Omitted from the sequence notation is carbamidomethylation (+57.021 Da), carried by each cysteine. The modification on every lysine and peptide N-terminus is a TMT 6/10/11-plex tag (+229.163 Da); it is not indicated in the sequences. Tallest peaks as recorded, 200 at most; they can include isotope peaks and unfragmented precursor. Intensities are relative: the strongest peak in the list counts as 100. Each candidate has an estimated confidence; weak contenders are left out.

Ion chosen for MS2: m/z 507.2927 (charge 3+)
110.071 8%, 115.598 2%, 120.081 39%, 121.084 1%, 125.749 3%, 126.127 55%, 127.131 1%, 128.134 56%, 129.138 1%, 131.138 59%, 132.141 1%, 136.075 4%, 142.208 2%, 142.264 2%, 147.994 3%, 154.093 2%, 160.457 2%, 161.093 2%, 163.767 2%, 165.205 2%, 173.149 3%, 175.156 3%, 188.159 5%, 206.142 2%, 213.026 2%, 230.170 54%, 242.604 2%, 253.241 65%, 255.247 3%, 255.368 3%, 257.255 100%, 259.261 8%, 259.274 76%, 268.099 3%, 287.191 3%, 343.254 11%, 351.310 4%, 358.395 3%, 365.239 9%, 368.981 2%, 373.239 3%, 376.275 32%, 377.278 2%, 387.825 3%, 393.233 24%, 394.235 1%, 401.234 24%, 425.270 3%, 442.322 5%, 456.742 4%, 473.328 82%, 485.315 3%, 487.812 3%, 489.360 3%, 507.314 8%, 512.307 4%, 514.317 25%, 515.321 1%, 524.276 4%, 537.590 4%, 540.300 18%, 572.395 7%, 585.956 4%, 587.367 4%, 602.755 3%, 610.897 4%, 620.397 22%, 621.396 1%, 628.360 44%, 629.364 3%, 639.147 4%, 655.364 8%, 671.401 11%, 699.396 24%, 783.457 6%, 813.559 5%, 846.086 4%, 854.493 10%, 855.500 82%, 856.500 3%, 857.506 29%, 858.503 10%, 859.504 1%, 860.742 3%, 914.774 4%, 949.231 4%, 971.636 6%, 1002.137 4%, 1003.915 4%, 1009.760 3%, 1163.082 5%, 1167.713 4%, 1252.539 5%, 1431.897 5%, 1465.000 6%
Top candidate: GNINAFSNPK
P(correct): 99%
Molecular formula: C62[13C]8H112N16[15N]2O19 | Calculated monoisotopic mass: 1518.8560 Da | Error: +0.2 ppm | Intensity explained: 44% | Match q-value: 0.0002 | Protein match: IF rod domain-containing protein (MGAL_10B045472, A0A8B6FYZ0) | Organism: Mytilus galloprovincialis | Measured neutral mass: 1518.856 Da | Residues whose order the peaks leave open: F6-S7
Peak labels: 120.081: imm F | 121.084: imm F isotope | 126.127: tag reporter | 127.131: tag reporter | 128.134: tag reporter | 129.138: tag reporter | 131.138: tag reporter | 132.141: tag reporter isotope | 230.170: intact tag | 287.191: b_1 | 373.239: a_2 | 376.275: y_1 | 377.278: y_1 isotope | 401.234: b_2 | 473.328: y_2 | 514.317: b_3 | 515.321: b_3 isotope | 587.367: y_3 | 628.360: b_4 | 629.364: b_4 isotope | 671.401: a_5 | 699.396: b_5

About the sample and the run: The sample comes from Mytilus galloprovincialis. Gill proteins extracted in urea/thiourea/CHAPS, pooled (4 gills), acetone-precipitated, reduced, alkylated, trypsin-digested, TMT6plex-labelled, high-pH reversed-phase fractionated (8 fractions); nanoLC-MS/MS on an LTQ Orbitrap Elite. Experimental condition: run type: fraction series; material: gills; mixed conditions: control, solvent control (acetone) and TDCPP 10 µg/L at 7 and 28 days; extract: high pH reversed-phase peptide fraction; fraction: fraction 7. Digestion of the proteins employed trypsin. Instrument: LTQ Orbitrap Elite.